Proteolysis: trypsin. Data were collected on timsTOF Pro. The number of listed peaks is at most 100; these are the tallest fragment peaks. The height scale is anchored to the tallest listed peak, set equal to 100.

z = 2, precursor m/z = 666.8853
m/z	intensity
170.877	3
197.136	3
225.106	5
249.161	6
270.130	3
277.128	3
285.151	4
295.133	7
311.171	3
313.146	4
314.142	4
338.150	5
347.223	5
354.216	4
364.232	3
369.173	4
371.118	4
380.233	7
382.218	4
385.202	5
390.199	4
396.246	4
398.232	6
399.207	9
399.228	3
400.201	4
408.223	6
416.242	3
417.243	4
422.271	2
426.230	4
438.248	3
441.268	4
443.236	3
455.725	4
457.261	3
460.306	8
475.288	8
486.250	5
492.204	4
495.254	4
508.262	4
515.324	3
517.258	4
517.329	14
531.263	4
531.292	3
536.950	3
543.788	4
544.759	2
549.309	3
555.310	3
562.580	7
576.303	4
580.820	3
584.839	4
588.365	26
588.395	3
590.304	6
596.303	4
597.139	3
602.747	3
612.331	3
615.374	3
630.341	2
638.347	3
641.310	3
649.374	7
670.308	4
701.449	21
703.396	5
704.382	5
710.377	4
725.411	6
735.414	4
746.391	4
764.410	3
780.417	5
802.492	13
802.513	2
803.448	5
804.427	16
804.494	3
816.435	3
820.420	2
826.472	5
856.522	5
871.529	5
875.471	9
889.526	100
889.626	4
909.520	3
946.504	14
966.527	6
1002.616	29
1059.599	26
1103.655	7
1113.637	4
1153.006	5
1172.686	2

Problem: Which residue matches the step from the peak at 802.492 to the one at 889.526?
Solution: The distance between the peaks is 87.034, which fits the residue mass of serine (S), 87.032.

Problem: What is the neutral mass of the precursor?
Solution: Applying (m/z − 1.00728) × 2 yields 1331.756 Da.

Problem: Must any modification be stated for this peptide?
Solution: No, none to report.

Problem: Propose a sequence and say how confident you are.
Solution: AGTTISTLAGLSLK [confident, 99%]

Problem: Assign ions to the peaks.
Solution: y3 (347.223) | y4 (460.306) | y5 (517.329) | y6 (588.365) | y7 (701.449) | y8 (802.492) | y9 (889.526) | y10 (1002.616) | y11 (1103.655) | b6 (531.263) | b9 (816.435) | y9-H2O (871.529) | b4-H2O (313.146) | b5-H2O (426.230)

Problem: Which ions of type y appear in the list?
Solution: y3, y4, y5, y6, y7, y8, y9, y10 and y11.

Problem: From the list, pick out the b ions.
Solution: b6 and b9.